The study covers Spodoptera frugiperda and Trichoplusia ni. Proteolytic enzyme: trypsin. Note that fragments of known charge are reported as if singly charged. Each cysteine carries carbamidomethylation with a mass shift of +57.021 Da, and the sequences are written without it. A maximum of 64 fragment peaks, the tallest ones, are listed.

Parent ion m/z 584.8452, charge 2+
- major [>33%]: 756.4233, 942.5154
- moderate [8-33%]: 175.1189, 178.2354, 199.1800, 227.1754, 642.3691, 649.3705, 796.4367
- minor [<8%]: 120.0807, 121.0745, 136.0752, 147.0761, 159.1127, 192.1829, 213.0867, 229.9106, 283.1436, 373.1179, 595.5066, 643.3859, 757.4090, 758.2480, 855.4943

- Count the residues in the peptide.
  Its length is 10 residues.

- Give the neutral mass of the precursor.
  The m/z less the proton mass (1.00728), all multiplied by 2, is 1167.676 Da.

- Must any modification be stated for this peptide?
  Modifications to report: none.

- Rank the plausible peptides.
  LLSVNPWLAR (99%)

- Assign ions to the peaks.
  175.1189 is y1; 642.3691 is y5; 756.4233 is y6; 855.4943 is y7; 942.5154 is y8; 227.1754 is b2; 199.1800 is a2

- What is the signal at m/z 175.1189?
  For m/z 175.1189, the assignment is y1: the last residue (R), charge 1+.

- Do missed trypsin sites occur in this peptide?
  It has none.

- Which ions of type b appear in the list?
  b2.

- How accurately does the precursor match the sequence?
  The calculated m/z is 584.8455, so the error is -0.5 ppm.